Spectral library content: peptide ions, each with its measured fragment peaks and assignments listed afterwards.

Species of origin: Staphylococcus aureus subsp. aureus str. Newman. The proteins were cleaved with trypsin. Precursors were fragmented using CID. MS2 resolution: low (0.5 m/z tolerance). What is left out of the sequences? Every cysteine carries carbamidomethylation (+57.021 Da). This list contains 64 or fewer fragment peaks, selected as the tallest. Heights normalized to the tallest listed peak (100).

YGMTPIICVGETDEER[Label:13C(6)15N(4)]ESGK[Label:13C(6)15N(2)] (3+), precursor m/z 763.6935
1353.82 [9] "y12"
1255.73 [15] "y11 13C"
1254.68 [43] "y11"
1236.62 [13]
1222.69 [9]
1221.56 [8] "b11"
1077.66 [28]
1076.78 [36]
1069.47 [15]
1068.41 [52] "b19 2+ or y9"
1064.20 [41]
1063.48 [47] "y19 2+"
1059.65 [17]
1054.73 [15]
1050.35 [11]
1040.43 [13]
1039.43 [14]
1035.65 [20]
1035.04 [13] "y18 2+"
1020.28 [21]
1019.52 [19]
997.04 [9]
996.11 [33] "b17 2+"
989.67 [11]
969.72 [45] "y17 2+"
968.71 [11] "y8 13C"
967.59 [18] "y8"
958.56 [13]
937.55 [12] "b8 13C"
936.58 [21] "b8"
931.72 [14] "b16 2+"
920.10 [17]
919.13 [100] "y16 2+"
910.17 [11]
860.59 [20]
852.57 [13] "y7"
846.55 [10]
845.49 [46]
813.78 [15]
777.40 [12] "b7 13C"
776.49 [34] "b7"
754.72 [18]
752.26 [12]
751.65 [9]
748.68 [27]
746.47 [27]
745.76 [25]
744.47 [11]
733.65 [12]
728.76 [71]
723.50 [11] "y6"
682.54 [13]
677.18 [22]
664.43 [28]
663.40 [48] "b6"
635.45 [58] "a6"
629.35 [19]
627.88 [26] "y11 2+"
569.41 [8]
534.87 [21] "y9 2+"
453.22 [10] "b4"
435.21 [24] "b4-H2O"
426.79 [12] "y7 2+"
423.33 [9]
P(correct): 90%

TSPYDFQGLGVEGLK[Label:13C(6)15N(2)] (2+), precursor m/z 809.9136
1430.84 [2]
1333.74 [1]
1171.67 [2] "y11 13C"
1170.70 [3] "y11"
1056.64 [2] "y10 13C"
1055.63 [4] "y10"
1009.48 [2] "b9"
1003.00 [2]
991.47 [1] "b9-H2O"
910.81 [1]
909.67 [1] "y9 13C"
908.57 [4] "y9"
839.33 [1]
821.32 [1]
800.74 [1]
792.50 [2]
791.83 [1]
781.51 [2] "y8 13C"
780.51 [9] "y8"
779.13 [7]
759.58 [2]
723.49 [1]
716.84 [3]
716.08 [100] "y13 2+"
711.32 [1] "b6"
707.16 [4]
693.38 [1]
611.44 [1] "y6 13C"
610.39 [5] "y6"
454.24 [1]
376.11 [2]
P(correct): 99%